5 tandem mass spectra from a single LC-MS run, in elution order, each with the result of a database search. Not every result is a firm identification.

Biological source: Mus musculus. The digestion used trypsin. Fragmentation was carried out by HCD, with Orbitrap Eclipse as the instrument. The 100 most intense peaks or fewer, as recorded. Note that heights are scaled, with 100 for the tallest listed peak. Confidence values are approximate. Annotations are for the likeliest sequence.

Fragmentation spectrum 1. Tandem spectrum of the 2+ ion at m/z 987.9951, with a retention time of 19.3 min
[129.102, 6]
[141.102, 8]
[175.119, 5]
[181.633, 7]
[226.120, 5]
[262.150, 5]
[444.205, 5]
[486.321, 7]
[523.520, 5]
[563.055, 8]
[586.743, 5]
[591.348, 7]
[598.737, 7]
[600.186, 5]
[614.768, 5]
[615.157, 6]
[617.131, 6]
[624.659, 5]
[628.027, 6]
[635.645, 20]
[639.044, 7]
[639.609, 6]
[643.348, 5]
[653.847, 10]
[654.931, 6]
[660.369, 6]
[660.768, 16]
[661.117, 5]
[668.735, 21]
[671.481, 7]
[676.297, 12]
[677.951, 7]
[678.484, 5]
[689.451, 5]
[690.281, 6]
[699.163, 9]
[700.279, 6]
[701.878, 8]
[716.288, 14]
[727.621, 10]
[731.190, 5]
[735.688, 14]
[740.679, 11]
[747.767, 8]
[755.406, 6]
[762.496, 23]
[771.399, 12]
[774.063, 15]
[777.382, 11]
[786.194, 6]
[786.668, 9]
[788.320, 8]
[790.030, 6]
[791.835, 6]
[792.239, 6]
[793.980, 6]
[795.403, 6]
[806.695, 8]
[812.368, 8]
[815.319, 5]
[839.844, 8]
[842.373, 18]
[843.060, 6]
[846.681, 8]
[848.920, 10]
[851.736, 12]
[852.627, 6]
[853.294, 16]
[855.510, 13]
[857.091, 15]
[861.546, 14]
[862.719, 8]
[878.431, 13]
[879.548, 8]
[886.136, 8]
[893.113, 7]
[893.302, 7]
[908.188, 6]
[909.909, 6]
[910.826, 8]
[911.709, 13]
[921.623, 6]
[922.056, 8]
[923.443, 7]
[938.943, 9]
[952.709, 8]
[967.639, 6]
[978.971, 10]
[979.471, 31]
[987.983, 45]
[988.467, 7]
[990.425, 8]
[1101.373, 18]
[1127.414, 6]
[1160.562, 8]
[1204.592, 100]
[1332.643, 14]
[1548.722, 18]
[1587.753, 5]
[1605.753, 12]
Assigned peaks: 175.119 is y1, 444.205 is int(AVSE[+57.0215]), 643.348 is b6, 771.399 is b7, 777.382 is y8, 878.431 is y9, 978.971 is prec-H2O^2, 979.471 is y10, 1204.592 is y12, 1332.643 is y13, 1587.753 is y15-H2O, 1605.753 is y15
Interpretation: KAAVSE[+57.0215]QPQTTGGSQATTR [less likely, 25%]

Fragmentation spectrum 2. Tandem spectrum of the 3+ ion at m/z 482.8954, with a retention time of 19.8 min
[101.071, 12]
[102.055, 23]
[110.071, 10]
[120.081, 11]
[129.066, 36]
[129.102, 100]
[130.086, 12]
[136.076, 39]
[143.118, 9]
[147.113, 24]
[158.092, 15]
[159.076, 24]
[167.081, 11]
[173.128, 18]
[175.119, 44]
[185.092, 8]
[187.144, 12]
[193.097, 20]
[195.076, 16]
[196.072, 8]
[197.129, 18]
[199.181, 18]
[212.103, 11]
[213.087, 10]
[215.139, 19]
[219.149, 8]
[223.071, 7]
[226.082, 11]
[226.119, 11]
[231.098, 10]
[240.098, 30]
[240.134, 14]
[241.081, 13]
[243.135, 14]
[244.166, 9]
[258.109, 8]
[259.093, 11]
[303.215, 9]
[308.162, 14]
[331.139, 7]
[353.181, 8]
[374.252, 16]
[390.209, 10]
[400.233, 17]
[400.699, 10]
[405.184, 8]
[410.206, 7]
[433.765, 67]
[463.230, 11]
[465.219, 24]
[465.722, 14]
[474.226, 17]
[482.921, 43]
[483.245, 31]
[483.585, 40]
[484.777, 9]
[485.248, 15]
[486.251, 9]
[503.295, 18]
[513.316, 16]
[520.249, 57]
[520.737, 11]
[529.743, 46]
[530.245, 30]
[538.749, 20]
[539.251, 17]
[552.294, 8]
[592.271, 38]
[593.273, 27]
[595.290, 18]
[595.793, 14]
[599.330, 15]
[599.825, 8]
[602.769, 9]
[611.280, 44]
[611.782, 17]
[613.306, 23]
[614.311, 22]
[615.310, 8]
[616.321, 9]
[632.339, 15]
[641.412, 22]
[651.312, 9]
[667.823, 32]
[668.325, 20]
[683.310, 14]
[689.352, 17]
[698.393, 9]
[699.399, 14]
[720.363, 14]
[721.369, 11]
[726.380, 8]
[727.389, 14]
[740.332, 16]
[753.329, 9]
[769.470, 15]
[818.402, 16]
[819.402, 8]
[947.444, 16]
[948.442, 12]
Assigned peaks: 101.071 is imm. Q, 102.055 is a1, 158.092 is y1-NH3, 175.119 is y1, 240.098 is b2-H2O, 241.081 is b2-NH3, 258.109 is b2, 303.215 is y2, 353.181 is b3-H2O, 374.252 is y3, 400.699 is y6-H2O^2, 465.219 is y7-H2O^2, 465.722 is y7-H2O^2 isotope, 474.226 is y7^2, 503.295 is y4, 529.743 is y8-H2O^2, 530.245 is y8-H2O^2 isotope, 538.749 is y8^2, 539.251 is y8^2 isotope, 595.290 is y9^2, 595.793 is y9^2 isotope, 689.352 is y5, 818.402 is y6, 819.402 is y6 isotope, 947.444 is y7, 948.442 is y7 isotope
Interpretation: EQLEEEE[+57.0215]EAKR [about even, 55%]; EQLEEE[+57.0215]EEAKR [less likely, 15%]
The doubt is over which residue is modified.

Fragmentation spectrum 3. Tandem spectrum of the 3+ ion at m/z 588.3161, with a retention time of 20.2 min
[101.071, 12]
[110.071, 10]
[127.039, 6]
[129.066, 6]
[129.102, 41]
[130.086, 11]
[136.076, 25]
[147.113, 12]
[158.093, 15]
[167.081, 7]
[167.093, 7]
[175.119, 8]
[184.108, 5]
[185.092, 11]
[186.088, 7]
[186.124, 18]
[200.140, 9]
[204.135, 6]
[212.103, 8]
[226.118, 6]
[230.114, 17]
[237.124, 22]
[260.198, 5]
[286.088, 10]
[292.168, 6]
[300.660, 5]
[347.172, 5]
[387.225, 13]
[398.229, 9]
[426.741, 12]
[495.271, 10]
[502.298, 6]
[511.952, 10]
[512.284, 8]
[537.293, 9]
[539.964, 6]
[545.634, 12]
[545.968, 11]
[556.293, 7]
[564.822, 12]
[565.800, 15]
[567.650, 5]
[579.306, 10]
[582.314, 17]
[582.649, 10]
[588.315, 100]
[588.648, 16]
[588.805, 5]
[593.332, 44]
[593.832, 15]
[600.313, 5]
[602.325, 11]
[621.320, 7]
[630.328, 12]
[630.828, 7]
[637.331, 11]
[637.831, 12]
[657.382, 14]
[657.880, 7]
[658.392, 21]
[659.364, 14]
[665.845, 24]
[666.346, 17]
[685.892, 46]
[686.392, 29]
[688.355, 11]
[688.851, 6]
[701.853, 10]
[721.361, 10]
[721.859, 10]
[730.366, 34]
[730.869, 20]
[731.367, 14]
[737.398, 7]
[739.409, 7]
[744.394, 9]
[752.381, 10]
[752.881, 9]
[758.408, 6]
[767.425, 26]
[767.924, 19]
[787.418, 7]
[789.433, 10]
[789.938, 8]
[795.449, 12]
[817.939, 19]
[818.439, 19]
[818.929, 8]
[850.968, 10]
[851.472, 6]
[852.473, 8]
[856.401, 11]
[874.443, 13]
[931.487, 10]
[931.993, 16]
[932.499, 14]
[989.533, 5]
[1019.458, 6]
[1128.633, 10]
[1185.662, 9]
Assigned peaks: 101.071 is a2, 110.071 is imm. H, 129.066 is b2, 129.102 is y1-H2O, 130.086 is y1-NH3, 136.076 is imm. Y, 147.113 is y1, 212.103 is b3-H2O, 230.114 is b3, 260.198 is y2, 426.741 is y7^2, 495.271 is y8^2, 502.298 is y4, 511.952 is y13^3, 512.284 is y13^3 isotope, 545.634 is y14^3, 545.968 is y14^3 isotope, 582.314 is prec-H2O^3, 582.649 is prec-H2O^3 isotope, 593.332 is y10^2, 593.832 is y10^2 isotope, 657.382 is y11^2, 657.880 is y11^2 isotope, 658.392 is y6, 685.892 is y12^2, 686.392 is y12^2 isotope, 688.355 is b13^2, 688.851 is b13^2 isotope, 752.381 is b14^2, 752.881 is b14^2 isotope, 767.425 is y13^2, 767.924 is y13^2 isotope, 817.939 is y14^2, 818.439 is y14^2 isotope, 852.473 is y7, 989.533 is y8, 1185.662 is y10
Interpretation: GATYGKPVHH[+57.0215]GVNQLK [more likely than not, 70%]; GATYGKPVH[+57.0215]HGVNQLK [less likely, 5%]
The doubt is over which residue is modified.

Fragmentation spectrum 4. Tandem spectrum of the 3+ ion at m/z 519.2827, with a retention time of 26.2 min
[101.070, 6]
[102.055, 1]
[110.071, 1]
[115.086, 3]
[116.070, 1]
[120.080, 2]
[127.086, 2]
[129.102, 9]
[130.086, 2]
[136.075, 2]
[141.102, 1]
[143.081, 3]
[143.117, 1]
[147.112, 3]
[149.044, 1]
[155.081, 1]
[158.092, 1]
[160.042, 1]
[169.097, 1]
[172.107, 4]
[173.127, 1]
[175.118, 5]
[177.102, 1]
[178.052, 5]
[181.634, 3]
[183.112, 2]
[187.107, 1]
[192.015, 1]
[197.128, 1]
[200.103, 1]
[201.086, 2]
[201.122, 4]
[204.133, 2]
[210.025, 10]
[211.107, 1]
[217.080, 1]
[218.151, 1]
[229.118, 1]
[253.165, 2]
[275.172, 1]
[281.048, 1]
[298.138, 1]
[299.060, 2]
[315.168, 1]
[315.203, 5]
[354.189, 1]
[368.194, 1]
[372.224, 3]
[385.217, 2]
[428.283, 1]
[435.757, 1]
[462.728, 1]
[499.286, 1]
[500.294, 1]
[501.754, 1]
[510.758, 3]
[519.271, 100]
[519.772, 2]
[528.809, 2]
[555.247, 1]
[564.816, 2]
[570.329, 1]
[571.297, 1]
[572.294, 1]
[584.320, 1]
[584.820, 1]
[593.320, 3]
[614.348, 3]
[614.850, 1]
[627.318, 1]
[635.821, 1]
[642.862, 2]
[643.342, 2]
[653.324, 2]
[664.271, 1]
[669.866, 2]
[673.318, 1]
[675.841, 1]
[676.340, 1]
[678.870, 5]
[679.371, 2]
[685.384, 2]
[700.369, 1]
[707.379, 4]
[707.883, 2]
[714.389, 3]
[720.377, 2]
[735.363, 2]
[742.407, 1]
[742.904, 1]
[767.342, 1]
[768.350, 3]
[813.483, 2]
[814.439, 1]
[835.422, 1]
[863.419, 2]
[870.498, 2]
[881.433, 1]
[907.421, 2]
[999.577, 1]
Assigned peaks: 101.070 is a1, 102.055 is imm. E, 129.102 is y1-H2O, 130.086 is y1-NH3, 147.112 is y1, 172.107 is a2, 200.103 is b2, 201.122 is y2-NH3, 218.151 is y2, 315.203 is y3, 428.283 is y4, 499.286 is int(KEQL), 500.294 is y9^2, 564.816 is y10^2, 614.348 is y11^2, 614.850 is y11^2 isotope, 669.866 is y12-H2O^2, 678.870 is y12^2, 679.371 is y12^2 isotope, 685.384 is y6, 714.389 is y13^2, 813.483 is y7, 999.577 is y9
Interpretation: [+57.0215]-AAEVESVKEQLPAK [about even, 50%]; AAE[+57.0215]VESVKEQLPAK [less likely, 15%]
The doubt is over which residue is modified.

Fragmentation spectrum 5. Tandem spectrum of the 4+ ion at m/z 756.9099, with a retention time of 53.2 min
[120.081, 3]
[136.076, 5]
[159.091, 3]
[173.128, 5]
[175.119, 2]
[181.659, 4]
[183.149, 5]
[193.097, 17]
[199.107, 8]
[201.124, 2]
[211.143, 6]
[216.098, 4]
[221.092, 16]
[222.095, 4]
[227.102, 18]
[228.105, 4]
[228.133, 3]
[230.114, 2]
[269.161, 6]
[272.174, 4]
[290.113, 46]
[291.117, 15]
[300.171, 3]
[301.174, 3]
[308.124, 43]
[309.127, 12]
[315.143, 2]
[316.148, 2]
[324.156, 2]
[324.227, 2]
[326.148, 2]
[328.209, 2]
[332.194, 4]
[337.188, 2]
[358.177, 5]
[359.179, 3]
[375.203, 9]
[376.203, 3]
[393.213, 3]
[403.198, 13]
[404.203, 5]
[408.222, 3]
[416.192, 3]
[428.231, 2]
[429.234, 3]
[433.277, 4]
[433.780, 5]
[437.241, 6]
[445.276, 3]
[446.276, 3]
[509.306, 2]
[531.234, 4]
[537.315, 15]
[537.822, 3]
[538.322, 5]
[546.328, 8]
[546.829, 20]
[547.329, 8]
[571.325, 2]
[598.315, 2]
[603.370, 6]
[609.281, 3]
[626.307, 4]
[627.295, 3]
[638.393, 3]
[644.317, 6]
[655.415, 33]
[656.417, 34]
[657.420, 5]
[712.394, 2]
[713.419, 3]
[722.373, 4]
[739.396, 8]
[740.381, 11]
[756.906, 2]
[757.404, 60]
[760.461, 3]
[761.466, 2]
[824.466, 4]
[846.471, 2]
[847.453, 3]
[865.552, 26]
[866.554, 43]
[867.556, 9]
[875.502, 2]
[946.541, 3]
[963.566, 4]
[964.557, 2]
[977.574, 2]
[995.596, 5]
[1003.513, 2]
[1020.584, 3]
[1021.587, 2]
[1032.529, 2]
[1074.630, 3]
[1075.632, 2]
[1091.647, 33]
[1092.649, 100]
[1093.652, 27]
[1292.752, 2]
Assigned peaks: -
Interpretation: no reliable match